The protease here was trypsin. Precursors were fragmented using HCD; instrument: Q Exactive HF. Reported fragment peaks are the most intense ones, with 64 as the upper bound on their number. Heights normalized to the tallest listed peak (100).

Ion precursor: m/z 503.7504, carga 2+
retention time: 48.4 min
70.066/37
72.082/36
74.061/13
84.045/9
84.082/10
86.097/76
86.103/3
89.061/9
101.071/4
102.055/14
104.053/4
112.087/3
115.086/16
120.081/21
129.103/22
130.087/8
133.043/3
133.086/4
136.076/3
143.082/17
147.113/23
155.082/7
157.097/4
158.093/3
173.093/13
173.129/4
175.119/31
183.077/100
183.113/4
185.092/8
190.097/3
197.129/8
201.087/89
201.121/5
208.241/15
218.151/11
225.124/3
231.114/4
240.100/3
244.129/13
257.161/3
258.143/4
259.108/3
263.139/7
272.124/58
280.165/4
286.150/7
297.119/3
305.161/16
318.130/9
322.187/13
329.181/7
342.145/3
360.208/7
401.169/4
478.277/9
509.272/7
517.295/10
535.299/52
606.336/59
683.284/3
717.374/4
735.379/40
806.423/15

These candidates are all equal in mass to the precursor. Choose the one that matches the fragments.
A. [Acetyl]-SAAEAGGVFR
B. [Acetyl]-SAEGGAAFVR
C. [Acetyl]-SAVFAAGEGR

A, peptide [Acetyl]-SAAEAGGVFR. The number of matched b and y ions is 10 for A, 3 for B and 3 for C.

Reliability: 99%
Peak identities:
72.082	imm V
84.045	imm E-H2O
102.055	a(1)
112.087	imm R-NH3
115.086	internal-AA-CO
120.081	imm F
129.103	internal-GV-CO
143.082	internal-AA
157.097	internal-GV
158.093	y(1)-NH3
173.093	a(2)
175.119	y(1)
183.077	b(2)-H2O
201.087	b(2)
244.129	a(3)
272.124	b(3)
305.161	y(2)-NH3
322.187	y(2)
401.169	b(4)
478.277	y(4)
535.299	y(5)
606.336	y(6)
717.374	y(7)-H2O
735.379	y(7)
806.423	y(8)